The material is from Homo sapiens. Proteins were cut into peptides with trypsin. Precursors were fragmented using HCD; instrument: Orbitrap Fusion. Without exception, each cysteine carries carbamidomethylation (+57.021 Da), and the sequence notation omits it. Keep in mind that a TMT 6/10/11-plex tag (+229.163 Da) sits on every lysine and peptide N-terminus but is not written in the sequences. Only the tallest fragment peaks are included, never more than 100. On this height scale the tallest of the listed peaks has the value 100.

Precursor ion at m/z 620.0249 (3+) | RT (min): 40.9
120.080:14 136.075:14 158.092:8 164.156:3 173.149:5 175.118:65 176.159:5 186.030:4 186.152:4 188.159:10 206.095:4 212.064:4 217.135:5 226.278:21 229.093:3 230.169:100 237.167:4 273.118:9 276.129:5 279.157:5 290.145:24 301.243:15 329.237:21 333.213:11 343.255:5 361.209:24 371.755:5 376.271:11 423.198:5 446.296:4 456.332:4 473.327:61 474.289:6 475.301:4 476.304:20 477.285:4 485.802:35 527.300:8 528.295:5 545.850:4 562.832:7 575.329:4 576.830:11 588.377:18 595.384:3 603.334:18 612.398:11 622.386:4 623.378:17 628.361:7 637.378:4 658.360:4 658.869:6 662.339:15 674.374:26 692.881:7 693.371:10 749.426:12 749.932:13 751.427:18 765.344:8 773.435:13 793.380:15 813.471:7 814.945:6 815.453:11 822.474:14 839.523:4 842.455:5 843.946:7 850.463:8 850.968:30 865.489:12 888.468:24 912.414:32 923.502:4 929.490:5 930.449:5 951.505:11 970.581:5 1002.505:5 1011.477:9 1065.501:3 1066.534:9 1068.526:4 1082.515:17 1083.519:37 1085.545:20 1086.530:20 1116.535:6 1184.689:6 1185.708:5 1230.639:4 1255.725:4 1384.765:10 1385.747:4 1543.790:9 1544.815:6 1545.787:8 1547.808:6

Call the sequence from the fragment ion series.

The precursor ion (m/z 620.0249, charge 3+) has a neutral mass of 1857.053 Da.

Here is the y series, read from the C-terminus and starting from water plus a proton (19.018):
y1 376.271: +357.253 = K(+229.16)
y2 473.327: +97.056 = P
y? 970.581: +497.254 = residues not identified by this step
y? 1184.689: +214.108 = a mass that would fit D + V
y? 1255.725: +71.036 = A
y? 1384.765: +129.040 = E
Whole peptide (MH+) minus the last y ion: 473.30 = a mass that would fit F + P, or L/I + M, after taking off the terminal +229.16

b ladder (N-terminus first), start = proton (1.007):
b1 361.209: +360.202 = M with the terminal +229.16
b2 474.289: +113.080 = L/I
b3 603.334: +129.045 = E
b4 674.374: +71.040 = A
b5 773.435: +99.061 = V
b6 888.468: +115.033 = D
b7 1002.505: +114.037 = N
b8 1116.535: +114.030 = N

From b 1116.535, y 473.327 and the neutral mass: 269.21 = residues not identified by this step

These steps get as far as MLEAVDNN{269.21}PK, leaving the gaps open. Leu and Ile weigh the same, so both are written L.

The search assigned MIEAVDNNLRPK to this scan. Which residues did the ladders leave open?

- LR: calculated 269.185, observed 269.21
Whole peptide: calculated 1857.055 Da, measured 1857.053.

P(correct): 99%
Annotation:
230.169	cleaved tag
473.327	y2
485.802	y6++
674.374	b4
361.209	b1
888.468	b6
603.334	b3
773.435	b5
749.932	y11++ isotope
749.426	y11++
376.271	y1
333.213	a1
612.398	y3-NH3
693.371	b10++
1384.765	y10
628.361	y9++
692.881	y10++
1184.689	y8
1116.535	b8
474.289	b2
970.581	y6
1002.505	b7
371.755	y4++
1255.725	y9
237.167	y2++
477.285	y6-NH3++
446.296	a2
575.329	a3
1385.747	b10
839.523	y5-NH3